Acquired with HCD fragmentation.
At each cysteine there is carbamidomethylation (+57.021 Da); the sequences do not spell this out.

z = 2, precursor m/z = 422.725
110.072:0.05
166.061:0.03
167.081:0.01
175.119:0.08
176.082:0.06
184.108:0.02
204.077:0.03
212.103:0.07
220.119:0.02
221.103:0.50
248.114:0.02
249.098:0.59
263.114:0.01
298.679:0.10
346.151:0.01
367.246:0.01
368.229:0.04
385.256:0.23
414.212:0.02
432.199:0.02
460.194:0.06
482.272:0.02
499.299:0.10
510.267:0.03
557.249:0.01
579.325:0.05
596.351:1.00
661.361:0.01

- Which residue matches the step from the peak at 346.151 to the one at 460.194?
  A gap of 114.043 fits asparagine (N), residue mass 114.043.

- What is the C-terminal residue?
  R, arginine.

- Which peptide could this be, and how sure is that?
  (-17.03)-QHPNPLR
Conf.: almost certain

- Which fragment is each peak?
  175.119 (y1) | 385.256 (y3) | 499.299 (y4) | 596.351 (y5) | 298.679 (y5++) | 249.098 (b2) | 346.151 (b3) | 460.194 (b4) | 557.249 (b5) | 367.246 (y3-H2O) | 368.229 (y3-NH3) | 482.272 (y4-NH3) | 579.325 (y5-NH3) | 221.103 (a2) | 432.199 (a4) | 414.212 (precursor-NH3++) | 184.108 (internal PN-CO) | 212.103 (internal PN) | 110.072 (H immonium)

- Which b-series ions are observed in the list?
  b2, b3, b4 and b5.

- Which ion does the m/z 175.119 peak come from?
  m/z 175.119 = y1; the last residue (R), charge 1+.